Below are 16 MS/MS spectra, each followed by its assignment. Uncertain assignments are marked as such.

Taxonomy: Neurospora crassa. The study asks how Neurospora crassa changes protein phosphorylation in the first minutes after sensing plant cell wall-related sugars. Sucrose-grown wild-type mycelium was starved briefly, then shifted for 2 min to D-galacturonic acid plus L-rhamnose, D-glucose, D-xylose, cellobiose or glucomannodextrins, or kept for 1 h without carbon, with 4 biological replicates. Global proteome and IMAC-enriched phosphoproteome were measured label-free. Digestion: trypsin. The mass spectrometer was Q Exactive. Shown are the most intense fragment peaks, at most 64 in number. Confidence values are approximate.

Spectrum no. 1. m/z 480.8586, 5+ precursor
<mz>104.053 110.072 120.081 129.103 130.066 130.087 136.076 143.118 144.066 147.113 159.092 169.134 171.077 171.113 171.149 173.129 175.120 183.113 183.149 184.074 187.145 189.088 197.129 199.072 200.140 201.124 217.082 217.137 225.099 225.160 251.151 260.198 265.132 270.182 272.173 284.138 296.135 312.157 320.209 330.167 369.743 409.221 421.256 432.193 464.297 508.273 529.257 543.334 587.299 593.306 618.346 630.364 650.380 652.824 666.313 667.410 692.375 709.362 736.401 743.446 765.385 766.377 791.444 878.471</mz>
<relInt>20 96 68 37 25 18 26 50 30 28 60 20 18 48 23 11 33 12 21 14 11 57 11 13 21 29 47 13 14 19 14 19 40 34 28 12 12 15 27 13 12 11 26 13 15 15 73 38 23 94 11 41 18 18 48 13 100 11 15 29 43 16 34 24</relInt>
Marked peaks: 175.120 y1, 272.173 y2, 529.257 y4, 265.132 y4^2+, 666.313 y5, 765.385 y6, 878.471 y7, 508.273 y8^2+, 587.299 y10^2+, 652.824 y11^2+, 709.362 y12^2+, 667.410 b5, 464.297 b4-17, 650.380 b5-17, 296.135 ASH internal, 312.157 TDL-18 internal, 330.167 TDL internal, 409.221 ASHL internal, 104.053 immonium M, 110.072 immonium H, 159.092 immonium W
Leading candidate: KRPVWVTDLMASHLVHPC[+57.0215]PR at M+1
Posterior probability: 0.99
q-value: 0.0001 | Precursor neutral mass: 2399.257 Da (M+1 peak)

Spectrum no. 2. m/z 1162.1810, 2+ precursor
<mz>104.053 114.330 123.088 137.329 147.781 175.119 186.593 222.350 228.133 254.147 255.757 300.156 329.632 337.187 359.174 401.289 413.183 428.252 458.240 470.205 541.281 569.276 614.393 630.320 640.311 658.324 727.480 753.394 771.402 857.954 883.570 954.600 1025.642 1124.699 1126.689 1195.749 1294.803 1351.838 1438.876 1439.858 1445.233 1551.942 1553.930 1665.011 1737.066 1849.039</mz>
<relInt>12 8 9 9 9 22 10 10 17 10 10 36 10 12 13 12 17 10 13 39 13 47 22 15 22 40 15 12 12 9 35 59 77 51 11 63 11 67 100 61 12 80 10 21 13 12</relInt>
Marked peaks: 175.119 y1, 401.289 y3, 614.393 y6, 727.480 y7, 883.570 y9, 954.600 y10, 1025.642 y11, 1124.699 y12, 1195.749 y13, 1294.803 y14, 1351.838 y15, 1438.876 y16, 1551.942 y17, 1665.011 y18, 300.156 b3, 658.324 b7, 771.402 b8, 413.183 b4-18, 470.205 b5-18, 569.276 b6-18, 640.311 b7-18, 753.394 b8-18, 228.133 GVA internal, 359.174 GLMG internal, 104.053 immonium M
Leading candidate: EGLMGVAIISGVAVAAGVIGGVLLR at M+1
Posterior probability: 0.99
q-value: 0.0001 | Precursor neutral mass: 2322.347 Da (M+1 peak)

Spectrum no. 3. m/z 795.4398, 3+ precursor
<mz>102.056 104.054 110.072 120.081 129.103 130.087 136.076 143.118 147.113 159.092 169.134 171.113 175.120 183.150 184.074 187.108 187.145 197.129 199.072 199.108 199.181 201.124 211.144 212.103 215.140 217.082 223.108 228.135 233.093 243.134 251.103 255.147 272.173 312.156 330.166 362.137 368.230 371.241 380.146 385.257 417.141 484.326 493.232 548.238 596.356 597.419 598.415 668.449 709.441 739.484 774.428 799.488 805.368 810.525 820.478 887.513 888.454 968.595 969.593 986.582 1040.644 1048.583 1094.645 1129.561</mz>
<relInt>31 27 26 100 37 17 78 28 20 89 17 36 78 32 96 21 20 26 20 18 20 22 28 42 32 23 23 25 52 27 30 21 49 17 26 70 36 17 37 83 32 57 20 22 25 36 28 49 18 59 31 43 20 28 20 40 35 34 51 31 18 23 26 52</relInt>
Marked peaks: 175.120 y1, 272.173 y2, 805.368 y7, 1129.561 y10, 255.147 y2-17, 199.181 a2, 102.056 immonium E
Leading candidate: ILSEIESLALAIPNLTSEESPR at M+2
Posterior probability: 0.50
Runners-up: TAHRAVFATGQGASAVGLTASVRR (confidence 0.15); other (confidence 0.35)
The evidence is split between these peptides.
Precursor neutral mass: 2383.298 Da (M+2 peak)

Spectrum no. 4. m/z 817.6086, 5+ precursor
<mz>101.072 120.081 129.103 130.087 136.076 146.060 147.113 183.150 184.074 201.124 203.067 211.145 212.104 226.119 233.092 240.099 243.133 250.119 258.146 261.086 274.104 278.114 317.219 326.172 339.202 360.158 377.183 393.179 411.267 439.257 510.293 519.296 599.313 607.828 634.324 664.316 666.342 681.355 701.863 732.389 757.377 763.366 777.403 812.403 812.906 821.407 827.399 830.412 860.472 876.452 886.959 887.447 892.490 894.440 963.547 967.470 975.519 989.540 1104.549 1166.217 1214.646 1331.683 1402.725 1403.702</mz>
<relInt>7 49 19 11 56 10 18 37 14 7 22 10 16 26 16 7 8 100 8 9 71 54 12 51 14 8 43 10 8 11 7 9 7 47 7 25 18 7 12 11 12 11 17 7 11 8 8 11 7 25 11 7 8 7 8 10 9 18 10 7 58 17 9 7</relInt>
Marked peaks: 147.113 y1, 317.219 y3, 732.389 y7, 975.519 y9, 1104.549 y10, 1331.683 y13, 666.342 y13^2+, 1402.725 y14, 701.863 y14^2+, 830.412 y16^2+, 886.959 y17^2+, 278.114 b2, 377.183 b3, 129.103 y1-18, 130.087 y1-17, 757.377 y15-17^2+, 821.407 y16-18^2+, 261.086 b2-17, 360.158 b3-17, 250.119 a2, 183.150 PL-28 internal, 211.145 PL internal, 243.133 LE internal, 258.146 EK internal, 326.172 PLD internal, 439.257 PLDL internal, 510.293 PLDLA internal, 101.072 immonium Q, 120.081 immonium F, 136.076 immonium Y
Leading candidate: NYVPLDLASFGEKHDVVDYFLEQAGGLEDKNTAEGLK at M+2
Posterior probability: 0.90
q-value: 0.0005 | Precursor neutral mass: 4083.007 Da (M+2 peak)

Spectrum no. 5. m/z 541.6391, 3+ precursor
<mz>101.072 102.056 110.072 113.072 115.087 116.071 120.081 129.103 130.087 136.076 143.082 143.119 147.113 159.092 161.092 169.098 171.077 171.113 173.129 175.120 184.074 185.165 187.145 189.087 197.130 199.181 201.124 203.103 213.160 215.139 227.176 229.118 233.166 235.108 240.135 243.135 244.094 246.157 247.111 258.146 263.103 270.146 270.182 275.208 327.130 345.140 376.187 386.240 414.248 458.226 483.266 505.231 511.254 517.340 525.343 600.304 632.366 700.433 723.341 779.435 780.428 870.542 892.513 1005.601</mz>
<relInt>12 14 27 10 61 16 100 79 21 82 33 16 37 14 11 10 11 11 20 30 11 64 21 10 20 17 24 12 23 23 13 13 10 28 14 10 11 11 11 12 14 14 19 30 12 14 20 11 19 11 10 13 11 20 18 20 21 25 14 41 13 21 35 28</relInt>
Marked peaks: 147.113 y1, 275.208 y2, 517.340 y4, 632.366 y5, 779.435 y6, 892.513 y7, 1005.601 y8, 143.082 b2, 505.231 b6, 129.103 y1-18, 130.087 y1-17, 386.240 y3-18, 600.304 b7-18, 115.087 a2, 376.187 IFD internal, 102.056 immonium E, 120.081 immonium F
Leading candidate: AATSSSIIIFDLEKK
Posterior probability: 0.99
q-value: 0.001 | Precursor neutral mass: 1621.895 Da | Specificity: one end was not made by the enzyme

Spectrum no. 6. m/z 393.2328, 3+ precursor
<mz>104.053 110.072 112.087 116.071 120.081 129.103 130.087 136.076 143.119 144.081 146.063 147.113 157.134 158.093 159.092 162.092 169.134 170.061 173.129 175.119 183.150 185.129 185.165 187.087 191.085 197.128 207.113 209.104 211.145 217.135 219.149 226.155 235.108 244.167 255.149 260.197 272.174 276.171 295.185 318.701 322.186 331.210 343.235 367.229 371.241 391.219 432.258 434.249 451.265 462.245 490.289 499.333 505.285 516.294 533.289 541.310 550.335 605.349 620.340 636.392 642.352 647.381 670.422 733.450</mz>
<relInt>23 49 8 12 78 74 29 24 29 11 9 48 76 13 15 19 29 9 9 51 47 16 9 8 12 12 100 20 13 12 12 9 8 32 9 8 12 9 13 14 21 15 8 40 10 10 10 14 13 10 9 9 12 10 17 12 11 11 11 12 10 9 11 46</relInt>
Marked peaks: 147.113 y1, 244.167 y2, 343.235 y3, 499.333 y4, 636.392 y5, 318.701 y5^2+, 733.450 y6, 367.229 y6^2+, 235.108 b2, 516.294 b9^2+, 129.103 y1-18, 130.087 y1-17, 226.155 y2-18, 207.113 a2, 391.219 PHR internal, 490.289 PHRV internal, 110.072 immonium H, 112.087 immonium R-17, 120.081 immonium F
Leading candidate: SFPLPHRVPK
Posterior probability: 0.99
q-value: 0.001 | Precursor neutral mass: 1176.677 Da | Specificity: one end was not made by the enzyme

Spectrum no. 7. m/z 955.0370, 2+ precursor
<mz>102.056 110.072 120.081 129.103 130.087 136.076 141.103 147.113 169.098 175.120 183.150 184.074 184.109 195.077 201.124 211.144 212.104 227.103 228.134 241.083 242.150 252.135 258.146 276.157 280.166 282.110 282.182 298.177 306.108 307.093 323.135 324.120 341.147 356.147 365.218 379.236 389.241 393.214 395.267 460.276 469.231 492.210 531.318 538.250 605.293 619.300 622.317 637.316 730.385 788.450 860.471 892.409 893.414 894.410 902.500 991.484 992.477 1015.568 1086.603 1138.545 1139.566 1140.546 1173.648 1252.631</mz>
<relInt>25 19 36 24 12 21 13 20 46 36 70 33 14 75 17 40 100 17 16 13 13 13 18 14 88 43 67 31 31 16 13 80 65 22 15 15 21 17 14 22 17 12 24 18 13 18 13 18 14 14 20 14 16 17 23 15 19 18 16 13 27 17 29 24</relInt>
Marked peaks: 147.113 y1, 276.157 y2, 389.241 y3, 460.276 y4, 531.318 y5, 788.450 y8, 902.500 y9, 1015.568 y10, 1086.603 y11, 1173.648 y12, 212.104 b2, 341.147 b3, 622.317 b6, 129.103 y1-18, 130.087 y1-17, 258.146 y2-18, 195.077 b2-17, 323.135 b3-18, 324.120 b3-17, 492.210 b5-17, 605.293 b6-17, 184.109 a2, 242.150 AVA internal, 282.182 PAL internal, 395.267 PALL internal, 102.056 immonium E
Leading candidate: NPEPALLSALNSAVAALEK at M+1
Posterior probability: 0.90
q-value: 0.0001 | Precursor neutral mass: 1908.059 Da (M+1 peak)

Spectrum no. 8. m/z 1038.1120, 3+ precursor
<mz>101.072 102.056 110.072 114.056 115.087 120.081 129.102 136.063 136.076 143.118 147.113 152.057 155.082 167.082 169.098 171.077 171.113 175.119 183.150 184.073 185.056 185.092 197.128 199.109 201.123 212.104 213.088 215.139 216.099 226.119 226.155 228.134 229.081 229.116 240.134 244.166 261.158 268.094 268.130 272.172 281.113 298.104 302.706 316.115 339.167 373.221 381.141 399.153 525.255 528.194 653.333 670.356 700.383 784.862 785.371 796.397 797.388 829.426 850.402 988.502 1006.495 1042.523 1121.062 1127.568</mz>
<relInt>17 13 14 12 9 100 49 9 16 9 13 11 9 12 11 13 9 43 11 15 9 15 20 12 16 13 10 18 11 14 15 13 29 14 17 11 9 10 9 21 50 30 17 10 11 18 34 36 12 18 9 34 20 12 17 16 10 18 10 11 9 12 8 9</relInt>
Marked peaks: 175.119 y1, 373.221 y3, 700.383 y6, 829.426 y7, 339.167 b3-18, 102.056 a1, 215.139 a2, 101.072 immonium Q, 110.072 immonium H
Leading candidate: ELNNPS[+79.9663]SSVSSHQNDMMDLDEPVMPTR at M+2
Posterior probability: 0.20
Runners-up: ELNNPSSS[+79.9663]VSSHQNDMMDLDEPVMPTR at M+2 (confidence 0.05); ELNNPSSSVS[+79.9663]SHQNDMMDLDEPVMPTR at M+2 (confidence 0.05); ELNNPSS[+79.9663]SVSSHQNDMMDLDEPVMPTR at M+2 (confidence 0.05); other (confidence 0.65)
The doubt is over which residue is modified.
Precursor neutral mass: 3111.314 Da (M+2 peak)

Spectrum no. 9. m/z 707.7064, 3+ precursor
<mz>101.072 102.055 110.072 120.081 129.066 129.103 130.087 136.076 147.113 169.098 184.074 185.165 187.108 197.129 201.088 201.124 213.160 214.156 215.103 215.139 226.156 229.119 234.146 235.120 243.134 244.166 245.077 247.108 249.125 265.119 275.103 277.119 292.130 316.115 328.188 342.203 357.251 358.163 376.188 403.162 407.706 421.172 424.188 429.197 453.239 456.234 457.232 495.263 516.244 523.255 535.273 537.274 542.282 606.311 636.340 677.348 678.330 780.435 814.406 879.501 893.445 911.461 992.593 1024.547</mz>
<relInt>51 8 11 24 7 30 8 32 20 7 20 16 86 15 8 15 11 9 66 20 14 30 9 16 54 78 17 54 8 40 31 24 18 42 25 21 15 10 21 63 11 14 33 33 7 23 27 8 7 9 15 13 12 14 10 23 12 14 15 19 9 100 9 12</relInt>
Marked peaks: 147.113 y1, 234.146 y2, 535.273 y5, 606.311 y6, 677.348 y7, 814.406 y8, 407.706 y8^2+, 911.461 y9, 456.234 y9^2+, 1024.547 y10, 636.340 y18^3+, 215.103 b2, 328.188 b3, 457.232 b4, 129.103 y1-18, 130.087 y1-17, 893.445 y9-18, 187.108 a2, 316.115 DEA internal, 342.203 VLE internal, 358.163 LDE internal, 429.197 LDEA internal, 102.055 immonium E, 110.072 immonium H
Leading candidate: DVLEVLDEALIPHAATGE[+14.0157]SK
Posterior probability: 0.85
Runners-up: other (confidence 0.15)
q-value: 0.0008 | Precursor neutral mass: 2120.097 Da

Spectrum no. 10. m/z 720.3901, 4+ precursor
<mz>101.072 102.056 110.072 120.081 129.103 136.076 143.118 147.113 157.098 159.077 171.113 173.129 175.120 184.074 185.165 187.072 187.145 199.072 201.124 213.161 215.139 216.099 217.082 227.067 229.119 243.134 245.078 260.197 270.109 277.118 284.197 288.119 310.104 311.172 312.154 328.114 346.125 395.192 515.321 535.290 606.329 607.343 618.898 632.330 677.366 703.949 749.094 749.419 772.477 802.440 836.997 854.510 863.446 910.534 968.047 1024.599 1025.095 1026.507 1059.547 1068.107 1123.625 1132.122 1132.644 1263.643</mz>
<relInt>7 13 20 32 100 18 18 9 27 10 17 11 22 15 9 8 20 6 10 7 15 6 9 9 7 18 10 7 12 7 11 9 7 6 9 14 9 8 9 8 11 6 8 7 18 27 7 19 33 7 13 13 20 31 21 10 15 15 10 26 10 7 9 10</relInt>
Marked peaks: 175.120 y1, 854.510 y8, 618.898 y11^2+, 703.949 y13^2+, 772.477 y14^2+, 515.321 y14^3+, 836.997 y15^2+, 910.534 y16^2+, 968.047 y17^2+, 1024.599 y18^2+, 1068.107 y19^2+, 1132.122 y20^2+, 157.098 b2, 1123.625 y20-17^2+, 129.103 a2, 143.118 GI-28 internal, 159.077 GE-28 internal, 171.113 GI internal, 173.129 SL-28 internal, 187.072 GE internal, 187.145 TI-28 internal, 199.072 DT-18 internal, 201.124 SL internal, 215.139 TI internal, 216.099 QS internal, 217.082 DT internal, 227.067 ED-18 internal, 229.119 VE internal, 245.078 ED internal, 277.118 FE internal, 284.197 GII internal, 328.114 EDT-18 internal, 346.125 EDT internal, 101.072 immonium Q, 102.056 immonium E, 110.072 immonium H, 120.081 immonium F, 1025.095 y18^2+ 13C
Leading candidate: GVEDTIQSLDFEHGIILRPGLILGER at M+1
Posterior probability: 0.80
Runners-up: GVEDTIQ[+0.9840]SLDFEHGIILRPGLILGER (confidence 0.10)
The extra dalton could be deamidation or an isotope peak.
Precursor neutral mass: 2877.531 Da (M+1 peak)

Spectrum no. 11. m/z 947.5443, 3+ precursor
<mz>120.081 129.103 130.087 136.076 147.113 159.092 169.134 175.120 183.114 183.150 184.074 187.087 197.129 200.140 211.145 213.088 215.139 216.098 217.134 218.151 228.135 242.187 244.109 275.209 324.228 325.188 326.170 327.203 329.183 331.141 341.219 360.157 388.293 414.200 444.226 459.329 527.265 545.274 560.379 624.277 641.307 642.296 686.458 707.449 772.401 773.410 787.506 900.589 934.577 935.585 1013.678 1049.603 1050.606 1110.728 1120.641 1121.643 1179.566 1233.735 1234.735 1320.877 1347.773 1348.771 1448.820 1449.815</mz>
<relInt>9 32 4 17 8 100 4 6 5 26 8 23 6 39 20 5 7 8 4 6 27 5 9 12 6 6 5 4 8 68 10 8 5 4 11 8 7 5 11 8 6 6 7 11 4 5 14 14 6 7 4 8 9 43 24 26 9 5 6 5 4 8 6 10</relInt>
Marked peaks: 175.120 y1, 686.458 y6, 787.506 y7, 900.589 y8, 1013.678 y9, 1110.728 y10, 1320.877 y12, 228.135 b2, 341.219 b3, 200.140 a2, 324.228 ILP internal, 326.170 DPI internal
Leading candidate: NILPLLAHSTN[+0.9840]TEDPIPLLTSIVLVR
Posterior probability: 0.45
Runners-up: NILPLLAHSTNTEDPIPLLTSIVLVR at M+1 (confidence 0.45)
The extra dalton could be deamidation or an isotope peak.
Precursor neutral mass: 2839.611 Da

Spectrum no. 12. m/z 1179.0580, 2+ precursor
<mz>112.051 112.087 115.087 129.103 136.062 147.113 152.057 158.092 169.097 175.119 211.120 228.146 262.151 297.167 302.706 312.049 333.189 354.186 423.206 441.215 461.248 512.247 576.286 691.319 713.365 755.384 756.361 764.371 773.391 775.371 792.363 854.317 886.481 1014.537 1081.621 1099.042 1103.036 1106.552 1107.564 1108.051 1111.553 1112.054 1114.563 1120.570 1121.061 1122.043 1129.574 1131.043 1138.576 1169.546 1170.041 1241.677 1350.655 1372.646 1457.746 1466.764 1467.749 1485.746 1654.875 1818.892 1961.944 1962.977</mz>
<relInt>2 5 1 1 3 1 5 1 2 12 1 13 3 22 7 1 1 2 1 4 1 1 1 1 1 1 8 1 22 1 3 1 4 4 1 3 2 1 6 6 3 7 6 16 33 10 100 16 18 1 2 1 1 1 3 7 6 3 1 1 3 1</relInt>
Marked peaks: 175.119 y1, 262.151 y2, 333.189 y3, 461.248 y4, 773.391 y7, 886.481 y8, 1014.537 y9, 1241.677 y11, 1466.764 y13, 1654.875 y15, 228.146 b2, 792.363 b14^2+, 158.092 y1-17, 755.384 y7-18, 756.361 y7-17, 211.120 b2-17, 297.167 b3-98, 354.186 b4-98, 441.215 b5-98, 691.319 b7-98, 1372.646 b13-98, 1485.746 b14-98, 1129.574 parent-98^2+, 1169.546 parent-18^2+, 1170.041 parent-17^2+, 512.247 PSQQA internal, 112.087 immonium R-17
Leading candidate: RAS[+79.9663]GSYSTPQNIQIPSQQASR at M+1
Posterior probability: 0.95
Precursor neutral mass: 2356.101 Da (M+1 peak)

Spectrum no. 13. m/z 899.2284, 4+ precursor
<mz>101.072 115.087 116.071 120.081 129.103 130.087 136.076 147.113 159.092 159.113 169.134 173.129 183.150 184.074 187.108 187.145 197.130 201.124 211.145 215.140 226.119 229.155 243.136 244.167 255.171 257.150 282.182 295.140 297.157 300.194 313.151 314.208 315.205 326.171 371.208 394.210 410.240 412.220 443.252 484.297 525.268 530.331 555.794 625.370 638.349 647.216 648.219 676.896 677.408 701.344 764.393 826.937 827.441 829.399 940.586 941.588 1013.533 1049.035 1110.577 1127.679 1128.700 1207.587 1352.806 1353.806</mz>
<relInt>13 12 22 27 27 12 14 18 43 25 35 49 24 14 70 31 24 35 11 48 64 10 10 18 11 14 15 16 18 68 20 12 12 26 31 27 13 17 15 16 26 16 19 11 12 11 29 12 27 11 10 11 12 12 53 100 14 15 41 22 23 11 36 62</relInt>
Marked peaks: 147.113 y1, 244.167 y2, 315.205 y3, 701.344 y6, 829.399 y7, 1013.533 y9, 1110.577 y10, 555.794 y10^2+, 215.140 b2, 314.208 b3, 129.103 y1-18, 130.087 y1-17, 197.130 b2-18, 187.145 a2, 101.072 immonium Q
Leading candidate: TLVPQALDIPEVSAHTVSVEAPVEPIAQEEQAPK at M+1
Posterior probability: 0.85
Runners-up: other (confidence 0.15)
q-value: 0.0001 | Precursor neutral mass: 3592.884 Da (M+1 peak)

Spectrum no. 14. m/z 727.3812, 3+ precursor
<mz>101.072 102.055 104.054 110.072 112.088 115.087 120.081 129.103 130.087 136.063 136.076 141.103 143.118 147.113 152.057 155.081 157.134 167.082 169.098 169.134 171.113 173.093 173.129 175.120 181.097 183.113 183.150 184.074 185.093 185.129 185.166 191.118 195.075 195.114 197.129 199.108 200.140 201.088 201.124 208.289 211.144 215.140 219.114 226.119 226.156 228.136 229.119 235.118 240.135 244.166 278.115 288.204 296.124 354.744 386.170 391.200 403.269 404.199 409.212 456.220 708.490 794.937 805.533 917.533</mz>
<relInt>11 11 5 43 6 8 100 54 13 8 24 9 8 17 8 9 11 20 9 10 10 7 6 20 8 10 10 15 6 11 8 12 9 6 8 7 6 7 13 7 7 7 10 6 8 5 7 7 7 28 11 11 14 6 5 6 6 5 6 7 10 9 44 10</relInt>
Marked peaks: 288.204 y2, 354.744 y6^2+, 805.533 y7, 403.269 y7^2+, 201.124 b2, 183.113 b2-18, 173.129 a2, 101.072 immonium Q, 104.054 immonium M, 110.072 immonium H, 112.088 immonium R-17
Leading candidate: ISPTLAQQTMS[+79.9663]HPPPLLRL
Posterior probability: 0.20
Runners-up: ISPT[+79.9663]LAQQTMSHPPPLLRL (confidence 0.15); ISPTLAQQT[+79.9663]MSHPPPLLRL (confidence 0.10); IS[+79.9663]PTLAQQTMSHPPPLLRL (confidence 0.10); other (confidence 0.45)
The doubt is over which residue is modified.
Precursor neutral mass: 2179.122 Da

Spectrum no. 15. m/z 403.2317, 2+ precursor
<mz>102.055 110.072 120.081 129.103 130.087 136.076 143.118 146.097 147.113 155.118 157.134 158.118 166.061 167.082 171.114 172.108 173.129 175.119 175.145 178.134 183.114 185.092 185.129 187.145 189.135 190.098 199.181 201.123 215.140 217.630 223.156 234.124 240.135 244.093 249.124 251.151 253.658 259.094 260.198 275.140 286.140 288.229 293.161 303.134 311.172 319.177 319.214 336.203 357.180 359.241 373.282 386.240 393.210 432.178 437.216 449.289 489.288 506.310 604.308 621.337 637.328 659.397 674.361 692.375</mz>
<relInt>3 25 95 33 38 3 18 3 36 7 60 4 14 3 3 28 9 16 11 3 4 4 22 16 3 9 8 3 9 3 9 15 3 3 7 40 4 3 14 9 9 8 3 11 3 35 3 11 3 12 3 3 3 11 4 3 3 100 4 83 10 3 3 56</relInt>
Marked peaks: 189.135 y1, 336.203 y2, 449.289 y3, 506.310 y4, 253.658 y4^2+, 621.337 y5, 311.172 y5^2+, 692.375 y6, 185.129 b2, 357.180 b4, 172.108 y1-17, 319.177 y2-17, 489.288 y4-17, 604.308 y5-17, 674.361 y6-18, 157.134 a2, 143.118 GL-28 internal, 171.114 GL internal, 244.093 ADG internal, 286.140 DGL internal, 120.081 immonium F
Leading candidate: LADGLFR[+14.0157]
Posterior probability: 0.85
Runners-up: other (confidence 0.15)
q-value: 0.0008 | Precursor neutral mass: 804.449 Da

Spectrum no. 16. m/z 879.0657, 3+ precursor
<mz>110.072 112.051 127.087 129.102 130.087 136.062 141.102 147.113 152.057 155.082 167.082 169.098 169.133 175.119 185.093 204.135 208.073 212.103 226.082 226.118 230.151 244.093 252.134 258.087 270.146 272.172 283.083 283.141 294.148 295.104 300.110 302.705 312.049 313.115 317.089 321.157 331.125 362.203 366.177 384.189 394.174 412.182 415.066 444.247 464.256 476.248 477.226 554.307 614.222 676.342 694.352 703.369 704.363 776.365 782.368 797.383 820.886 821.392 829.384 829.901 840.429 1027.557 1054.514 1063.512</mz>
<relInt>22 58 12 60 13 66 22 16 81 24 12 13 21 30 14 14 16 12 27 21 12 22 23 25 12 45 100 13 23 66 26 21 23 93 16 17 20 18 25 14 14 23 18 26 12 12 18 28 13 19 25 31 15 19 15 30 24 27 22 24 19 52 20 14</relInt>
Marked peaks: 147.113 y1, 204.135 y2, 362.203 y4, 476.248 y5, 703.369 y8, 840.429 y9, 244.093 b2, 331.125 b3, 129.102 y1-18, 130.087 y1-17, 226.082 b2-18, 313.115 b3-18, 412.182 b4-18, 110.072 immonium H
Leading candidate: ENSVPGPSSSSAASAS[+79.9663]GGAIHGAVNGTGK at M+1
Posterior probability: 0.40
Runners-up: ENSVPGPSSSSAAS[+79.9663]ASGGAIHGAVNGTGK at M+1 (confidence 0.20); ENSVPGPS[+79.9663]SSSAASASGGAIHGAVNGTGK at M+1 (confidence 0.10); ENSVPGPSSSS[+79.9663]AASASGGAIHGAVNGTGK at M+1 (confidence 0.05); other (confidence 0.25)
The doubt is over which residue is modified.
Precursor neutral mass: 2634.175 Da (M+1 peak)